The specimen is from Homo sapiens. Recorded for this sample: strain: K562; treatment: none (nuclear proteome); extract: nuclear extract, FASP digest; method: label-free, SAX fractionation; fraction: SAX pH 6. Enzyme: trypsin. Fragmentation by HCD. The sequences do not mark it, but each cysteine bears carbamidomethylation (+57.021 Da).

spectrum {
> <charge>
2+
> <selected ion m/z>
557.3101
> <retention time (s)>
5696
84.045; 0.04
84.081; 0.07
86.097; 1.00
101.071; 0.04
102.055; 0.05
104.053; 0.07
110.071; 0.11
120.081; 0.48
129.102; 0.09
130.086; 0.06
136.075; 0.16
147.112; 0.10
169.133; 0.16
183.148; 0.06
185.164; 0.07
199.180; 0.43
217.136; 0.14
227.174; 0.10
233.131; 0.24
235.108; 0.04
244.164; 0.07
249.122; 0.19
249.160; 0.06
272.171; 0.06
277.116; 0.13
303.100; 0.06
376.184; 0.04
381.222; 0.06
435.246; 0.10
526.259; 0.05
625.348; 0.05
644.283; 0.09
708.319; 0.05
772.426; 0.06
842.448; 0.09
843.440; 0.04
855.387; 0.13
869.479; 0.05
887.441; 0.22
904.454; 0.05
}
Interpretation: ILN[Deamidated]FLMHPK
Assignment confidence: secure
Runners-up: none
Modifications: deamidation on N3
Monoisotopic mass: 1112.6052 Da
Backbone bonds with an ion: 5 of 8
From protein: Protein DEK (DEK, P35659)
Location: 179-187
Organism: Homo sapiens
Precursor neutral mass: 1112.606 Da
Identified fragments:
84.08: Imm-K-NH3
86.10: Imm-L/I
104.05: Imm-M
110.07: Imm-H
120.08: Imm-F
129.10: y1-H2O
130.09: y1-NH3
147.11: y1
199.18: a2
227.17: b2
244.16: y2
376.18: int LN[Deamidated]F
381.22: y3
625.35: y5
887.44: y7